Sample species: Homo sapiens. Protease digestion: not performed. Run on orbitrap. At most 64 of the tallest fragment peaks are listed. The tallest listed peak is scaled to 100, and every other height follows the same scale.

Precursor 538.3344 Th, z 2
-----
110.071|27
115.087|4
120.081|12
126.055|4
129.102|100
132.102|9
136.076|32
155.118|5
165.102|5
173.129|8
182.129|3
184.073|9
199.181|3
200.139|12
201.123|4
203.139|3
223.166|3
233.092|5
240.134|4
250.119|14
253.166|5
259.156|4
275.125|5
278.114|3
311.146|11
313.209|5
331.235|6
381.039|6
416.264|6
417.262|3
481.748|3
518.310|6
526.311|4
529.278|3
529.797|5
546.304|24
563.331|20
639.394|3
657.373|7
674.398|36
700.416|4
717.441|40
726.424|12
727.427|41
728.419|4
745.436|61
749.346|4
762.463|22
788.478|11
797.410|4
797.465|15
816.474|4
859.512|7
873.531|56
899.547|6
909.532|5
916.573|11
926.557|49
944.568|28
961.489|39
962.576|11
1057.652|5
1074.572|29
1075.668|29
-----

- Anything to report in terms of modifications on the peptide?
  No, none.

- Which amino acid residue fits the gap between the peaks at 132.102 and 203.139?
  The interval measures 71.037 and matches alanine (A), residue mass 71.037.

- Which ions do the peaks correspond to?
  132.10 (y1), 203.14 (y2), 331.24 (y3), 417.26 (b3), 546.30 (b4), 674.40 (b5), 745.44 (b6), 873.53 (b7), 944.57 (b8), 529.28 (b4-NH3), 657.37 (b5-NH3), 727.43 (b6-H2O), 926.56 (b8-H2O), 518.31 (a4), 717.44 (a6), 916.57 (a8), 1075.67 (parent), 120.08 (F immonium)

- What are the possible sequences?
  RFLEKAKAL
Probability correct: 0.99

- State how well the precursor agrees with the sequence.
  Theoretical m/z = 538.3348, thus error = -0.7 ppm.

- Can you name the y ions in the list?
  y1, y2 and y3.

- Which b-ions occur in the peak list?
  b3, b4, b5, b6, b7 and b8.